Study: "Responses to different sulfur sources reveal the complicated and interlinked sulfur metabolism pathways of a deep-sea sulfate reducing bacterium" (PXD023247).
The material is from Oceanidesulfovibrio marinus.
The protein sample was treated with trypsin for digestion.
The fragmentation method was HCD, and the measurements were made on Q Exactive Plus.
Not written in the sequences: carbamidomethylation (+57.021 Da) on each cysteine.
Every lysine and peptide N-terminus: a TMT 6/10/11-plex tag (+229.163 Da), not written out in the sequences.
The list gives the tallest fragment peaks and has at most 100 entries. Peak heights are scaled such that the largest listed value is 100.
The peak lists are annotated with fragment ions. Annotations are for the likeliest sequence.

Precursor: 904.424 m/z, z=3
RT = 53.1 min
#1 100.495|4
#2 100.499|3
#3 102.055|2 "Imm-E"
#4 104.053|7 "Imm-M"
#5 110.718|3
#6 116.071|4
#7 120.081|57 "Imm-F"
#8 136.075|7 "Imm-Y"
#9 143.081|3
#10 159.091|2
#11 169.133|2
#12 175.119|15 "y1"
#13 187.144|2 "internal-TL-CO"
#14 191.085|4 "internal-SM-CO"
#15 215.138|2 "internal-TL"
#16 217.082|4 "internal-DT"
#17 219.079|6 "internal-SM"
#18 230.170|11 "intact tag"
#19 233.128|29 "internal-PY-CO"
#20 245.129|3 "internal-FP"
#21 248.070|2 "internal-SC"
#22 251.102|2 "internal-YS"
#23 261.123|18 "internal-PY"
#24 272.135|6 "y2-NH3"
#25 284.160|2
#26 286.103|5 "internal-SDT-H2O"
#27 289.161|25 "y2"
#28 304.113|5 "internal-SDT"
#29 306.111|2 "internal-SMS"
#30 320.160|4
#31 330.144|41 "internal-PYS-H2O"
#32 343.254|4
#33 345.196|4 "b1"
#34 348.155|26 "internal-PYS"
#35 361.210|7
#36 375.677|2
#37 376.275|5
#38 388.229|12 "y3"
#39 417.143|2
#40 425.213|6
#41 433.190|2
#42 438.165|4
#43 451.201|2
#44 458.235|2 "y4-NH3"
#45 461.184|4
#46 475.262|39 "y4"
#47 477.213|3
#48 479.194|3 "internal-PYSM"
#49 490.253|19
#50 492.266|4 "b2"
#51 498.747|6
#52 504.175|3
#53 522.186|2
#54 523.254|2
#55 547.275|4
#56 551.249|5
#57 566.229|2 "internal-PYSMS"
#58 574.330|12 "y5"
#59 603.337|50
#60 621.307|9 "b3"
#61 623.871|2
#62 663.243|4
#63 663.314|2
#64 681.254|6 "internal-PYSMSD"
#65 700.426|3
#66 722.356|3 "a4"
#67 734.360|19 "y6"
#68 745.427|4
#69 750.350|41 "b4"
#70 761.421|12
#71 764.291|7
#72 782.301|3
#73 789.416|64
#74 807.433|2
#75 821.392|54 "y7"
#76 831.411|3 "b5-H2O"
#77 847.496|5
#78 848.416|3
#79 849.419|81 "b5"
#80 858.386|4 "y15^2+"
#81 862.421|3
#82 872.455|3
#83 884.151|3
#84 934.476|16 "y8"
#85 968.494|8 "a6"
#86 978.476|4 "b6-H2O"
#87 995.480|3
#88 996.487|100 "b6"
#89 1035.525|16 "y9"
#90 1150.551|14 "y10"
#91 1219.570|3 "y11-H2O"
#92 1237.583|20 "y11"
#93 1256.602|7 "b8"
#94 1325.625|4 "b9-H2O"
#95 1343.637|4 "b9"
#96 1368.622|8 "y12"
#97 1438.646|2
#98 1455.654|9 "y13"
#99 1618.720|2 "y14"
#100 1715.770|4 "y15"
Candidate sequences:
* DFEEVFPYSMSDTLSCVSVNR [0.99]
Monoisotopic mass: 2710.2458 Da
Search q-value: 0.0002
Measured neutral mass: 2710.250 Da
Residues the ladder does not order: none